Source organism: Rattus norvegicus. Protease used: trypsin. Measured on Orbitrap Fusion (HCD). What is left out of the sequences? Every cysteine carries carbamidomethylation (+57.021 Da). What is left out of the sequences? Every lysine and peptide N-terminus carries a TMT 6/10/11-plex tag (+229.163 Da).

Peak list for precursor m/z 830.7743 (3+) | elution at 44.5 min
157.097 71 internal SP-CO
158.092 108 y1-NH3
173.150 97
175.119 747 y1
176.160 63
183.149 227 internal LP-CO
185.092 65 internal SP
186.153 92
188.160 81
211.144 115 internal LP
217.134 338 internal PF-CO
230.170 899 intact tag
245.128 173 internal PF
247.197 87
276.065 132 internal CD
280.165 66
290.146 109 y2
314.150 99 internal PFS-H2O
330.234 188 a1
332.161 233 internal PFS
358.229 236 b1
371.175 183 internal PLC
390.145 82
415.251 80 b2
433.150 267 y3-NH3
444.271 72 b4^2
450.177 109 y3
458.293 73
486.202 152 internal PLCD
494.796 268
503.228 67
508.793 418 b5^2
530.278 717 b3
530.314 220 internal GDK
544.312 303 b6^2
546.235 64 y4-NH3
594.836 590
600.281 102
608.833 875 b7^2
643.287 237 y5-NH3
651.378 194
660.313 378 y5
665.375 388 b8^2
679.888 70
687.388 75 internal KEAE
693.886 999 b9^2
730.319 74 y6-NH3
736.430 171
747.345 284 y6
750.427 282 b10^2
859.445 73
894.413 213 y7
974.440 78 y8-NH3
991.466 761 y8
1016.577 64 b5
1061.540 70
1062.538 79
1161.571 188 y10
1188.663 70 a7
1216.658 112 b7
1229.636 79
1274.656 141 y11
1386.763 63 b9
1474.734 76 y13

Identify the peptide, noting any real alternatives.
QGDKEAELGLPFSPLCDR
Confidence: high, 99%

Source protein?
Dual specificity calcium/calmodulin-dependent 3',5'-cyclic nucleotide phosphodiesterase 1B (Pde1b, Q01066), residues 394 to 411 (shared; other genes: 1).

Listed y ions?
y1, y2, y3, y5, y6, y7, y8, y10, y11 and y13.

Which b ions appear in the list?
b1, b2, b3, b4, b5, b6, b7, b8, b9 and b10.

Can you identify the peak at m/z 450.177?
m/z 450.177 is labelled y3, which refers to the last 3 residues (CDR), charge 1+.